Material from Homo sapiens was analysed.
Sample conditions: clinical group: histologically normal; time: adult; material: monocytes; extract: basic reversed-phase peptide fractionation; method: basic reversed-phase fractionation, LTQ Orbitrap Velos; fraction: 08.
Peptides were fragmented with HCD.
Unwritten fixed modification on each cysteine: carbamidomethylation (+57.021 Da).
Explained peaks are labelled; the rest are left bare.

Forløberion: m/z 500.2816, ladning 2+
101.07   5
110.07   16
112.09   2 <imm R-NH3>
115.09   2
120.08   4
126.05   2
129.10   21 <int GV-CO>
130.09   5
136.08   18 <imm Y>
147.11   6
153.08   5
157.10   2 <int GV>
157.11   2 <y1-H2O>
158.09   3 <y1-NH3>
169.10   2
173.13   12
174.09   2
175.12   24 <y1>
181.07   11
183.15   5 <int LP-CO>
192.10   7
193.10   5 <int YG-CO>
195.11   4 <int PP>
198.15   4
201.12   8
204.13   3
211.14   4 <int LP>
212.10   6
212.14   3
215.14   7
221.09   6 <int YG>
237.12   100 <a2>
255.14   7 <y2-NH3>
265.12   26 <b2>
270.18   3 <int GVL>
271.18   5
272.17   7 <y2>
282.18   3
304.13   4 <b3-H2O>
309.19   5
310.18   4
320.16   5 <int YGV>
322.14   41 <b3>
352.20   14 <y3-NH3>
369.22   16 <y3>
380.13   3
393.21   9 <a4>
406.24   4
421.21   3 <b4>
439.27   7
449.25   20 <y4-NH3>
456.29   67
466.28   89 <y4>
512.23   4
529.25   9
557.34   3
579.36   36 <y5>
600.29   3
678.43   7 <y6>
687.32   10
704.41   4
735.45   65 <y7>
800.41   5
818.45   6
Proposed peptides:
  TYGVLPPPR, probability 0.99
Molecular formula: C47H74N12O12
Theoretical neutral mass: 998.5549 Da
Precursor mass error: -6.3 ppm
Intensity explained: 68%
Backbone bonds with an ion: 7 of 8
Species: Homo sapiens
Precursor neutral mass: 998.549 Da
Stretches of unproven order: T1-Y2